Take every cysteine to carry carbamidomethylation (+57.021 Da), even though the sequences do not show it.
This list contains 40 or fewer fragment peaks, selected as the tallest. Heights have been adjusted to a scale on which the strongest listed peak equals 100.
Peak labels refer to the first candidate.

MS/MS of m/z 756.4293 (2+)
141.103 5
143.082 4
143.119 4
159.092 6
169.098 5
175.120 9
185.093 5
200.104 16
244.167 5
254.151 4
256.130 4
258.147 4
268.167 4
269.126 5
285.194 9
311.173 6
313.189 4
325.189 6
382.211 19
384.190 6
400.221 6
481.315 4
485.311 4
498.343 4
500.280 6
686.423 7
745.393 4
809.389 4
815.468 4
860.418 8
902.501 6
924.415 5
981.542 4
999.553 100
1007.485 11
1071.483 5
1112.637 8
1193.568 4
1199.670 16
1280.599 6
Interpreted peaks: y9 (999.553) | b5-H2O (382.211) | b3 (200.104) | y11 (1199.670) | y1 (175.120) | a4 (285.194) | y10 (1112.637) | y6 (686.423) | b5 (400.221) | y9^2+ (500.280) | y8 (902.501) | internal PS (185.093) | internal GLS (258.147) | b4 (313.189) | y7 (815.468) | b2 (143.082) | y9-H2O (981.542) | y4 (498.343) | y4-NH3 (481.315)
Suggested sequence: AAGLSLPSETSPLIR, 99%
Mods: none | Elemental formula: C66H114N18O22 | Calculated monoisotopic mass: 1510.8355 Da | Mass error: +5.6 ppm | Protein's organism: Homo sapiens | Residues whose order the peaks leave open: T10-S11, P12-I14

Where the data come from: Source species: Homo sapiens. The sample: clinical group: histologically normal; time: adult; material: heart; extract: basic reversed-phase peptide fractionation; method: basic reversed-phase fractionation, LTQ Orbitrap Velos; fraction: 22. Fragmentation | HCD.